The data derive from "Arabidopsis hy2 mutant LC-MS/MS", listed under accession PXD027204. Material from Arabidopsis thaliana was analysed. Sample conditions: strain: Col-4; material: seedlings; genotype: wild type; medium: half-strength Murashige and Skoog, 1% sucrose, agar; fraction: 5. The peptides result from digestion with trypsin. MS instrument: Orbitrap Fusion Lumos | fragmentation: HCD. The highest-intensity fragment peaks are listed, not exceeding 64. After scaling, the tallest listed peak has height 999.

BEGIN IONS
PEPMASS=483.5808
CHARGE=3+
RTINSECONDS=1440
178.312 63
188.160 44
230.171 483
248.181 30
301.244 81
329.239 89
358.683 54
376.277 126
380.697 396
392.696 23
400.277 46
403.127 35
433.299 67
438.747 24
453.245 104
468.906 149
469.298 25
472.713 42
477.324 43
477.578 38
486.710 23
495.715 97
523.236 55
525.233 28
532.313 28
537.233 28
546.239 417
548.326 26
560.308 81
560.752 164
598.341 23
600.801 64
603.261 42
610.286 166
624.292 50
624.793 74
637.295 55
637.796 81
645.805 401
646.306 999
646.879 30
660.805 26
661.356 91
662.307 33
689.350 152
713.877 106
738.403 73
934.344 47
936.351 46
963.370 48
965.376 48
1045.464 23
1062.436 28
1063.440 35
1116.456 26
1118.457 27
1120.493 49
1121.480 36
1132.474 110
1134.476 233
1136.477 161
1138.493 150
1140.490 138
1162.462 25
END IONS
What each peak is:
230.171 tag ion
301.244 a1
329.239 b1
376.277 y1
400.277 b2
477.324 y2
477.578 p-H2O³⁺
525.233 y6²⁺
532.313 a3
560.308 b3
560.752 y7²⁺
738.403 y4
1120.493 y7
Best match: [TMT6plex]-VAC[Carbamidomethyl]ETC[Carbamidomethyl]TK[TMT6plex] with a sodium ion in place of a proton (+21.982 Da) (unlocalised)
Reliability: weak, 40%
Precursor neutral mass: 1447.721 Da